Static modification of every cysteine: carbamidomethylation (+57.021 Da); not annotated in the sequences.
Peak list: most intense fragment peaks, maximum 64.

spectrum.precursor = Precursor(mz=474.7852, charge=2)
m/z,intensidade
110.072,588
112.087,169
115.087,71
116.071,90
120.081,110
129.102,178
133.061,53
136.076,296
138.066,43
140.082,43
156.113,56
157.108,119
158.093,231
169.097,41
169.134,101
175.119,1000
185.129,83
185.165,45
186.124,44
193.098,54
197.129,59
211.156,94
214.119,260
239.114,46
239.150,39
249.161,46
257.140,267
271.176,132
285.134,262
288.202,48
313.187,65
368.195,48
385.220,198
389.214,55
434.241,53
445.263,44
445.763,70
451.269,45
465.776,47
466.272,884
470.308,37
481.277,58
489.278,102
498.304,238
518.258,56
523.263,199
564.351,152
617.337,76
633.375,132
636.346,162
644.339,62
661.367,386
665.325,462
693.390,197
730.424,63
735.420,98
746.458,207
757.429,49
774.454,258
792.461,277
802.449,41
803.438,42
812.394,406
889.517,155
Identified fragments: y1 +R = 175.119, y2 +L = 288.202, y3 +Y = 451.269, y4 +I = 564.351, y5 +E = 693.390, y6 +V = 792.461, b3 +RVE = 385.220, b4 +I = 498.304, b5 +Y = 661.367, b6 +L = 774.454, y1-H2O = 157.108, y1-NH3 = 158.093, y2-NH3 = 271.176, y3-NH3 = 434.241, b2-NH3 = 239.150, b3-NH3 = 368.195, b4-NH3 = 481.277, b5-NH3 = 644.339, b6-NH3 = 757.429, a4 = 470.308, a5 = 633.375, a6 = 746.458, precursor-H2O++ = 465.776, precursor-NH3++ = 466.272, immonium R-NH3 = 112.087, immonium Y = 136.076
First choice: RVEIYLR
Estimated confidence: 99%
Alternatives: none
Elemental formula: C43H73N13O11
Precursor mass error: +0.6 ppm
Matched intensity: 53%
Source protein: YMGG-like Gly-zipper family protein (C7S16_2540, A0AAW9CZ08)
Measured neutral mass: 947.556 Da

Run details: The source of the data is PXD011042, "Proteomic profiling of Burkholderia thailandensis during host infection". Species listed for the study: Homo sapiens and Burkholderia thailandensis. The study applies BONCAT labelling (azidonorleucine incorporated through an engineered methionyl-tRNA synthetase, then biotin click chemistry and streptavidin enrichment) to Burkholderia thailandensis. It profiles the bacterial proteome during infection of A549 human lung epithelial cells and compares it with bacterial monoculture in LB. Input lysates and enriched eluates were analysed, with three biological replicates per condition for the quantitative comparison. Conditions of this sample: extract: total lysate (input); fraction: gel band 9. Enzyme used for proteolysis: trypsin. The mass spectrometer used for acquisition was Q Exactive.